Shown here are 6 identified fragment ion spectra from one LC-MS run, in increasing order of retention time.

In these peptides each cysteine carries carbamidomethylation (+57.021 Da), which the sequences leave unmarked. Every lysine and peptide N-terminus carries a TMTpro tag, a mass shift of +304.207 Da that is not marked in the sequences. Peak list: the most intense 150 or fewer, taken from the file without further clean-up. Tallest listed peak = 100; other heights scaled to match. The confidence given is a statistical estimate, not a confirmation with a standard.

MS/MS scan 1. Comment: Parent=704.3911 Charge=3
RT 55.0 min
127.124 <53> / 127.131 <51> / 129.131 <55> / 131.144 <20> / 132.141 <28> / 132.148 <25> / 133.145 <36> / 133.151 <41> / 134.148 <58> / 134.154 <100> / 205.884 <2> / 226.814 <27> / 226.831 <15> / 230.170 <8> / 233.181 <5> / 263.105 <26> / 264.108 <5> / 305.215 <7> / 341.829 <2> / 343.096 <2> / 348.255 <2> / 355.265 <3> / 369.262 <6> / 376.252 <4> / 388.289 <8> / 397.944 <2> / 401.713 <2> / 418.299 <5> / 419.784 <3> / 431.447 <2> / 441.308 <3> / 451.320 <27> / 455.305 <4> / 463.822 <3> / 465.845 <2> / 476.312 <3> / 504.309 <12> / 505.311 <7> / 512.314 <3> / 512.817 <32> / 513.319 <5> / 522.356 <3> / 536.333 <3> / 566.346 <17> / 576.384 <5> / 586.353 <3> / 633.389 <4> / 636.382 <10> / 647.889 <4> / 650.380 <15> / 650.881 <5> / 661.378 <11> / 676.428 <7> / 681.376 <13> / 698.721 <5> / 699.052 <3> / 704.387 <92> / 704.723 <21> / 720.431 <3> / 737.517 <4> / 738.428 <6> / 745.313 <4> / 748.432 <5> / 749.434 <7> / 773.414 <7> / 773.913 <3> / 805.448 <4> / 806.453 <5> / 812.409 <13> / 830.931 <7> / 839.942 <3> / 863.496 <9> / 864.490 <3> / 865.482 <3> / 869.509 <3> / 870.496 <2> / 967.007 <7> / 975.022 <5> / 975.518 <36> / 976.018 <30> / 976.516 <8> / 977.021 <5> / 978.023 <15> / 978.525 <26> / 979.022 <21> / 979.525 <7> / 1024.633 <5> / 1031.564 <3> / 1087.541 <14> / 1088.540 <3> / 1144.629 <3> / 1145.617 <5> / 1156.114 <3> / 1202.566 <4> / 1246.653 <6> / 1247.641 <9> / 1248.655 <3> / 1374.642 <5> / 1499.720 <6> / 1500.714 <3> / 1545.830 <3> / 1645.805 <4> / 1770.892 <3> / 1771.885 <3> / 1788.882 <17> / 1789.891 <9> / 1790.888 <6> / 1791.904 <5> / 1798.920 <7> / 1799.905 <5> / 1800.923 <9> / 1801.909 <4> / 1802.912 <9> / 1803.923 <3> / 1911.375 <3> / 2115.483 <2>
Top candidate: KTADFQMDDK (confident, 99%)
Chemical formula: C74[13C]21H154N16[15N]6O28S
Cleavages seen: 9 of 9
Residues whose order the peaks leave open: none
Fragment ions: 451.320 = y1; 566.346 = y2; 681.376 = y3; 812.409 = y4; 1087.541 = y6; 1202.566 = y7; 1374.642 = y9; 737.517 = b1; 369.262 = b1^2+; 419.784 = b2^2+; 455.305 = b3^2+; 1024.633 = b4; 512.817 = b4^2+; 586.353 = b5^2+; 650.380 = b6^2+; 1545.830 = b8; 773.414 = b8^2+; 830.931 = b9^2+; 504.309 = b4-NH3^2+; 698.721 = p-NH3^3+; 704.387 = p^3+; 305.215 = cleaved tag; 127.124 = reporter ion; 127.131 = reporter ion; 129.131 = reporter ion; 131.144 = reporter ion; 132.141 = reporter ion; 132.148 = reporter ion; 133.145 = reporter ion; 133.151 = reporter ion; 134.148 = reporter ion; 134.154 = reporter ion; 513.319 = b4^2+ isotope; 650.881 = b6^2+ isotope; 699.052 = p-NH3^3+ isotope; 704.723 = p^3+ isotope; 773.913 = b8^2+ isotope; 1088.540 = y6 isotope

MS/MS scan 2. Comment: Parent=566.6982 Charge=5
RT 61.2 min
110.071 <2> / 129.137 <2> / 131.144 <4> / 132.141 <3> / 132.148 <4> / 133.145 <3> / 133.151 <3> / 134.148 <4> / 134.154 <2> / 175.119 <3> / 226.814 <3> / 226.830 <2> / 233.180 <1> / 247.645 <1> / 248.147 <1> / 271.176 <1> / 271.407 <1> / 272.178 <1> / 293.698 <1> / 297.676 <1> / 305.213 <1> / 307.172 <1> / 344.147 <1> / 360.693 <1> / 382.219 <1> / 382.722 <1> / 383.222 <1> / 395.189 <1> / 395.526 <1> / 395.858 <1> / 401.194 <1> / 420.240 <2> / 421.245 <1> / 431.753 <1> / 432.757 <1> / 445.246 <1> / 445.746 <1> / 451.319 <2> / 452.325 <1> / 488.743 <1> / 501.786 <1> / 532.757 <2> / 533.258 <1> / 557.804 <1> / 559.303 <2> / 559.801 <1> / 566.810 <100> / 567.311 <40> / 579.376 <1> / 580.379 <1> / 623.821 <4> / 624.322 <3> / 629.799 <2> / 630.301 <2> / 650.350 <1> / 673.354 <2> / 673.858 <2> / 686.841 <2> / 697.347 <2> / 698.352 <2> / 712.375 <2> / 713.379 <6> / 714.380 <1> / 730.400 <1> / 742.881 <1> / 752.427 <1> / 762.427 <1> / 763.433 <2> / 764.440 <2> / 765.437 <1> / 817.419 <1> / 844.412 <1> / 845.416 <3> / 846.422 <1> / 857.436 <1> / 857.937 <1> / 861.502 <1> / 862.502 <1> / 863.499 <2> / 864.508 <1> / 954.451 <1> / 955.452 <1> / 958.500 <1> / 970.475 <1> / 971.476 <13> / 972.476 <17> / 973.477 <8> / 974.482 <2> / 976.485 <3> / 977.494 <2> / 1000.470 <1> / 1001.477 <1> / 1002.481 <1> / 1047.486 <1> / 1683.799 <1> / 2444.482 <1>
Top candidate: FAQTHIDEVIIGHTNEPEYRR (confident, 99%)
Chemical formula: C119[13C]7H194N34[15N]2O38
Cleavages seen: 12 of 20
Residues whose order the peaks leave open: F1-T4, T14-E16, P17-E18, Y19-R20
Fragment ions: 175.119 = y1; 247.645 = y3^2+; 360.693 = y5^2+; 532.757 = y8^2+; 401.194 = y9^3+; 629.799 = y10^2+; 742.881 = y12^2+; 752.427 = b4; 445.246 = b5^2+; 501.786 = b6^2+; 559.303 = b7^2+; 623.821 = b8^2+; 673.354 = b9^2+; 1047.486 = y8-NH3; 344.147 = internal DEV; 110.071 = H immonium; 305.213 = cleaved tag; 129.137 = reporter ion; 131.144 = reporter ion; 132.141 = reporter ion; 132.148 = reporter ion; 133.145 = reporter ion; 133.151 = reporter ion; 134.148 = reporter ion; 134.154 = reporter ion; 248.147 = y3^2+ isotope; 445.746 = b5^2+ isotope; 533.258 = y8^2+ isotope; 559.801 = b7^2+ isotope; 624.322 = b8^2+ isotope; 630.301 = y10^2+ isotope; 673.858 = b9^2+ isotope

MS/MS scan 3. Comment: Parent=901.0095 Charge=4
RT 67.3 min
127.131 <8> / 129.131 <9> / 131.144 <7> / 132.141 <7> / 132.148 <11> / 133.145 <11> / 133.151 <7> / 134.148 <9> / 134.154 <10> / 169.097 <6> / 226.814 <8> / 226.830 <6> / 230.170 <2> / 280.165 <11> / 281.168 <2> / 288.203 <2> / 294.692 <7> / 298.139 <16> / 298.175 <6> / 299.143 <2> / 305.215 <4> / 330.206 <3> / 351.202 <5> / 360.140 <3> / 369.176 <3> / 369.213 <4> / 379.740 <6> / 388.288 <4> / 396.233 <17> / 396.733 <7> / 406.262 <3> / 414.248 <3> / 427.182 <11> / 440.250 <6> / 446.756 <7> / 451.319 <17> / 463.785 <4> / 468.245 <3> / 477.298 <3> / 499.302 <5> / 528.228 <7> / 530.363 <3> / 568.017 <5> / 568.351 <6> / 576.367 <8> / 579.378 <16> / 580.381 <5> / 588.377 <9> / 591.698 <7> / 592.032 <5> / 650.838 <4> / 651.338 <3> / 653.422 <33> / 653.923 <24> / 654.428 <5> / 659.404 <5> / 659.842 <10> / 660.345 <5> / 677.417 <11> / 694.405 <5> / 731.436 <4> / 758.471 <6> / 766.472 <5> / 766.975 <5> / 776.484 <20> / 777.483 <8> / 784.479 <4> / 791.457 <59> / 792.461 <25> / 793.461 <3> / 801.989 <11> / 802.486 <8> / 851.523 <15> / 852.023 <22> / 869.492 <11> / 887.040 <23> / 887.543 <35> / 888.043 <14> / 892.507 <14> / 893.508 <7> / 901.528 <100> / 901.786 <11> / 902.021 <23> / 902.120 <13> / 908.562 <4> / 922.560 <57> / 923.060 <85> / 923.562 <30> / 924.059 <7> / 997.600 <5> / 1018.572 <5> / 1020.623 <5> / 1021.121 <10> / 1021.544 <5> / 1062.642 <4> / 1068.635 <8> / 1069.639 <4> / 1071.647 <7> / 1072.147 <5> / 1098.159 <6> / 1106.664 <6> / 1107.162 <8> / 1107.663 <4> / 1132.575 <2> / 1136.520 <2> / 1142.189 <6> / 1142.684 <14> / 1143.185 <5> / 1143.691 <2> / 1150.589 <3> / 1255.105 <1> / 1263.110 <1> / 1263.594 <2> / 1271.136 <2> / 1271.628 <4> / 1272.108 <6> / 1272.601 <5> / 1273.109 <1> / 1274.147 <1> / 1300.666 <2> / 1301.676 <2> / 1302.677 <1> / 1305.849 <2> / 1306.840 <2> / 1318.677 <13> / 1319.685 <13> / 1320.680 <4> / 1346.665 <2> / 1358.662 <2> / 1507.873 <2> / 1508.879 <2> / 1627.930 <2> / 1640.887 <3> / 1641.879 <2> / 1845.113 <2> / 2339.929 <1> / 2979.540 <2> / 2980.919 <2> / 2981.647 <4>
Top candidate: TAVTVPKPEAVAAPVTAAPAEETPDQK (confident, 99%)
Chemical formula: C142[13C]21H269N33[15N]6O50
Cleavages seen: 21 of 26
Residues whose order the peaks leave open: P6-K7, P8-E9, P14-V15, T16-A17, P19-A20
Fragment ions: 451.319 = y1; 579.378 = y2; 694.405 = y3; 791.457 = y4; 396.233 = y4^2+; 892.507 = y5; 446.756 = y5^2+; 1021.544 = y6; 1150.589 = y7; 1318.677 = y9; 659.842 = y9^2+; 406.262 = b1; 477.298 = b2; 576.367 = b3; 677.417 = b4; 776.484 = b5; 1305.849 = b7; 653.422 = b7^2+; 766.472 = b9^2+; 801.989 = b10^2+; 851.523 = b11^2+; 887.040 = b12^2+; 922.560 = b13^2+; 1020.623 = b15^2+; 1106.664 = b17^2+; 1142.189 = b18^2+; 1132.575 = y7-H2O; 1300.666 = y9-H2O; 650.838 = y9-H2O^2+; 659.404 = b4-H2O; 758.471 = b5-H2O; 1098.159 = b17-NH3^2+; 169.097 = internal AP; 280.165 = internal TVP-H2O; 298.139 = internal PEA; 298.175 = internal TVP; 360.140 = internal EET; 369.176 = internal APAE; 369.213 = internal APVT; 427.182 = internal PAEE; 440.250 = internal PVTAA; 468.245 = internal PEAVA; 528.228 = internal PAEET; 530.363 = internal PK; 305.215 = cleaved tag; 127.131 = reporter ion; 129.131 = reporter ion; 131.144 = reporter ion; 132.141 = reporter ion; 132.148 = reporter ion; 133.145 = reporter ion; 133.151 = reporter ion; 134.148 = reporter ion; 134.154 = reporter ion; 281.168 = internal TVP-H2O isotope; 299.143 = internal PEA isotope; 396.733 = y4^2+ isotope; 580.381 = y2 isotope; 651.338 = y9-H2O^2+ isotope; 653.923 = b7^2+ isotope; 654.428 = b7^2+ 2nd isotope; 660.345 = y9^2+ isotope; 766.975 = b9^2+ isotope; 777.483 = b5 isotope; 792.461 = y4 isotope; 793.461 = y4 2nd isotope; 802.486 = b10^2+ isotope; 852.023 = b11^2+ isotope; 887.543 = b12^2+ isotope; 888.043 = b12^2+ 2nd isotope; 893.508 = y5 isotope; 923.060 = b13^2+ isotope; 923.562 = b13^2+ 2nd isotope; 924.059 = b13^2+ 3rd isotope; 1021.121 = b15^2+ isotope; 1107.162 = b17^2+ isotope; 1107.663 = b17^2+ 2nd isotope; 1142.684 = b18^2+ isotope; 1143.185 = b18^2+ 2nd isotope; 1143.691 = b18^2+ 3rd isotope; 1301.676 = y9-H2O isotope; 1302.677 = y9-H2O 2nd isotope; 1319.685 = y9 isotope; 1320.680 = y9 2nd isotope

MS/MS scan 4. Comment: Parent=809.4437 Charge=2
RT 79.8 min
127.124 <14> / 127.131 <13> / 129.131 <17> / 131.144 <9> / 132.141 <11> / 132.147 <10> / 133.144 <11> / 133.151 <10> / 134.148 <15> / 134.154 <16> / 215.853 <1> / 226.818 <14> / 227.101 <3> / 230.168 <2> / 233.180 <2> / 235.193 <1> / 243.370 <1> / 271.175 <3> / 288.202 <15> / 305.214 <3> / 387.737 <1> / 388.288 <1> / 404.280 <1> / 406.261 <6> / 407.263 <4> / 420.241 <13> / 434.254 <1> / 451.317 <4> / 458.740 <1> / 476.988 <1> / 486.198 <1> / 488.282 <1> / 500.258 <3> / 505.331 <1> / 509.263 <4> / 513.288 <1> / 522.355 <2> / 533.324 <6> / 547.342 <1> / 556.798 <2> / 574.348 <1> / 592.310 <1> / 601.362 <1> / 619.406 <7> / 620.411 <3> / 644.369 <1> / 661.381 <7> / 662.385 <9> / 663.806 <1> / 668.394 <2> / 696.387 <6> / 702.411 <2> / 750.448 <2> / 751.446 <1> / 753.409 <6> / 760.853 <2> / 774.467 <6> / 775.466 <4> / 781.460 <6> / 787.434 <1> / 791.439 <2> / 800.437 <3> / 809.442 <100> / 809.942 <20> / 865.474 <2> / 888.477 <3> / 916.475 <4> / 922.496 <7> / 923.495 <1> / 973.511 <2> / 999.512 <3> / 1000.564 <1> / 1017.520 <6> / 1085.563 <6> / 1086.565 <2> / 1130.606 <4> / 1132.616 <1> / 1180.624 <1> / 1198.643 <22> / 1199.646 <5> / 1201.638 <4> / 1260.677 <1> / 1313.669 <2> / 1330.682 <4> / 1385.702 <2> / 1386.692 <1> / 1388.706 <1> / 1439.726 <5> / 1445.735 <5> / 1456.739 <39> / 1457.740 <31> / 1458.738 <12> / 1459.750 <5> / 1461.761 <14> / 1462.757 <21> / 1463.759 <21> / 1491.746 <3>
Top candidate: DLYGYTLAELR (confident, 99%)
Chemical formula: C68[13C]7H117N15[15N]2O22
Cleavages seen: 9 of 10
Residues whose order the peaks leave open: L10-R11
Fragment ions: 288.202 = y2; 488.282 = y4; 601.362 = y5; 702.411 = y6; 865.474 = y7; 922.496 = y8; 1085.563 = y9; 1198.643 = y10; 420.241 = b1; 533.324 = b2; 696.387 = b3; 753.409 = b4; 916.475 = b5; 1017.520 = b6; 1130.606 = b7; 1201.638 = b8; 1330.682 = b9; 271.175 = y2-NH3; 1180.624 = y10-H2O; 999.512 = b6-H2O; 505.331 = a2; 668.394 = a3; 888.477 = a5; 800.437 = p-H2O^2+; 809.442 = p^2+; 305.214 = cleaved tag; 127.124 = reporter ion; 127.131 = reporter ion; 129.131 = reporter ion; 131.144 = reporter ion; 132.141 = reporter ion; 132.147 = reporter ion; 133.144 = reporter ion; 133.151 = reporter ion; 134.148 = reporter ion; 134.154 = reporter ion; 809.942 = p^2+ isotope; 923.495 = y8 isotope; 1086.565 = y9 isotope; 1199.646 = y10 isotope
Looks chimeric with: EINLPEMQAGSSIMPAK/3 at m/z 808.77, with 451.317 = y1; 522.355 = y2; 547.342 = b2; 619.406 = y3; 661.381 = b3; 750.448 = y4; 774.467 = b4; 1000.564 = b6

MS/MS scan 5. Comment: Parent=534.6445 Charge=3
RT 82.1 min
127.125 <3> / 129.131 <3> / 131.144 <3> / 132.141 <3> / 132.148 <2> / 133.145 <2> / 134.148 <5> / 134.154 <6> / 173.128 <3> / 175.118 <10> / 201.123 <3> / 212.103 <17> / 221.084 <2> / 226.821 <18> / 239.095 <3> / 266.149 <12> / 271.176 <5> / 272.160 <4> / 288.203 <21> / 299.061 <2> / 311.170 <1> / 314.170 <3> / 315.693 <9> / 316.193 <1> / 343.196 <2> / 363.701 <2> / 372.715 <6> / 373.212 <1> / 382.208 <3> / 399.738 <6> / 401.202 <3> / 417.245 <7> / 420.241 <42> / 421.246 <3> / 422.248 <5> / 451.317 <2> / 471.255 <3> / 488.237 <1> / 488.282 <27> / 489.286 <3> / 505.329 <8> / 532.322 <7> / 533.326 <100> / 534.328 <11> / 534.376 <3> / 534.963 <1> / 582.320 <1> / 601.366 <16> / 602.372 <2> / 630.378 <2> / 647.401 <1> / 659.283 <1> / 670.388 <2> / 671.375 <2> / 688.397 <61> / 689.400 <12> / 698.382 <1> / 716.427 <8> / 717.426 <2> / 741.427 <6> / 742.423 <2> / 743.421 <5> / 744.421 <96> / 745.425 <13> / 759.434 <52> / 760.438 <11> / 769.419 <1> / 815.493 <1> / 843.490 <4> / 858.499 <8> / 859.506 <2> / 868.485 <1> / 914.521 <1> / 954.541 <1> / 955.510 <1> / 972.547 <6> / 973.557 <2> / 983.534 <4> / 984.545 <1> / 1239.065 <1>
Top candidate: DLPNVASLAELR (confident, 99%)
Chemical formula: C64[13C]7H121N17[15N]2O22
Cleavages seen: 10 of 11
Residues whose order the peaks leave open: L2-P3
Fragment ions: 175.118 = y1; 288.203 = y2; 417.245 = y3; 488.282 = y4; 601.366 = y5; 688.397 = y6; 759.434 = y7; 858.499 = y8; 972.547 = y9; 420.241 = b1; 630.378 = b3; 744.421 = b4; 843.490 = b5; 914.521 = b6; 271.176 = y2-NH3; 471.255 = y4-NH3; 670.388 = y6-H2O; 671.375 = y6-NH3; 741.427 = y7-H2O; 954.541 = y9-H2O; 955.510 = y9-NH3; 505.329 = a2; 716.427 = a4; 815.493 = a5; 173.128 = internal SL-CO; 201.123 = internal SL; 212.103 = internal PN; 272.160 = internal ASL; 311.170 = internal PNV; 314.170 = internal LAE; 343.196 = internal ASLA; 382.208 = internal PNVA; 401.202 = internal SLAE; 582.320 = internal PNVASL; 127.125 = reporter ion; 129.131 = reporter ion; 131.144 = reporter ion; 132.141 = reporter ion; 132.148 = reporter ion; 133.145 = reporter ion; 134.148 = reporter ion; 134.154 = reporter ion; 421.246 = b1 isotope; 489.286 = y4 isotope; 602.372 = y5 isotope; 689.400 = y6 isotope; 717.426 = a4 isotope; 745.425 = b4 isotope; 760.438 = y7 isotope; 859.506 = y8 isotope; 973.557 = y9 isotope

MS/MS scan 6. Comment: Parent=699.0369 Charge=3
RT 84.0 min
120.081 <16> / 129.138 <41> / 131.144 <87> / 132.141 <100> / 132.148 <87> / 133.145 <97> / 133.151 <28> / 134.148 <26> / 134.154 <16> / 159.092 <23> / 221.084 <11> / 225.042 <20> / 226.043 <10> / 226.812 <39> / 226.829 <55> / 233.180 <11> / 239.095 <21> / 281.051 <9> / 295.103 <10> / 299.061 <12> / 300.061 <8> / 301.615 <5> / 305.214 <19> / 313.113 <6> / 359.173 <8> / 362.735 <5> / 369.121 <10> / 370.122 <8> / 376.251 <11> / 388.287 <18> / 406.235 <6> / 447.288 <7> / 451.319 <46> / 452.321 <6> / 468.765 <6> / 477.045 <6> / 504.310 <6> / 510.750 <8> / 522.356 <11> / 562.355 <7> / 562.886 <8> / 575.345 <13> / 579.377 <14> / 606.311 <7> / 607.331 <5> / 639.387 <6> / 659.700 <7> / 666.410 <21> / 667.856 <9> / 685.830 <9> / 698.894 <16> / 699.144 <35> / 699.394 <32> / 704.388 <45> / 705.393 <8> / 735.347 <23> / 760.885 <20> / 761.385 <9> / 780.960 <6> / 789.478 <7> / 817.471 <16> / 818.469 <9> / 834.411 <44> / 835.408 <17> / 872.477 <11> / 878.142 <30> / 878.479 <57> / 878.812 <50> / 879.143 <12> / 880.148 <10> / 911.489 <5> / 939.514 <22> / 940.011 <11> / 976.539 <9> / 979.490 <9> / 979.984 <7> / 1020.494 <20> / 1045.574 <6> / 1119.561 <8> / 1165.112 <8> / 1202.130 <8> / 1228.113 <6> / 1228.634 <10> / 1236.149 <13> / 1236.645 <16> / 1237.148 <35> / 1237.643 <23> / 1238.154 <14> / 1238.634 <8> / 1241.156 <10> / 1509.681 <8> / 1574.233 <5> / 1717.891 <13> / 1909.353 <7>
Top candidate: EGDEVWVYFSQK (confident, 99%)
Chemical formula: C85[13C]14H145N17[15N]4O28
Cleavages seen: 7 of 11
Residues whose order the peaks leave open: E1-E4, Y8-F9
Fragment ions: 451.319 = y1; 579.377 = y2; 666.410 = y3; 976.539 = y5; 735.347 = b4; 834.411 = b5; 1020.494 = b6; 1119.561 = b7; 562.355 = y2-NH3; 120.081 = F immonium; 159.092 = W immonium; 305.214 = cleaved tag; 129.138 = reporter ion; 131.144 = reporter ion; 132.141 = reporter ion; 132.148 = reporter ion; 133.145 = reporter ion; 133.151 = reporter ion; 134.148 = reporter ion; 134.154 = reporter ion; 452.321 = y1 isotope; 835.408 = b5 isotope

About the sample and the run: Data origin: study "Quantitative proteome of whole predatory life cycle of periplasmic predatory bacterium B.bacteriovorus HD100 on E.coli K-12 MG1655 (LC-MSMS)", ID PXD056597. Organism(s): Bdellovibrio bacteriovorus HD100. Recorded for this sample: strain: HD100 and K-12 MG1655; material: cell pellet; genotype: wild type; medium: Ca/HEPES buffer. The digest was prepared with trypsin. Spectrometer: Orbitrap Fusion Lumos.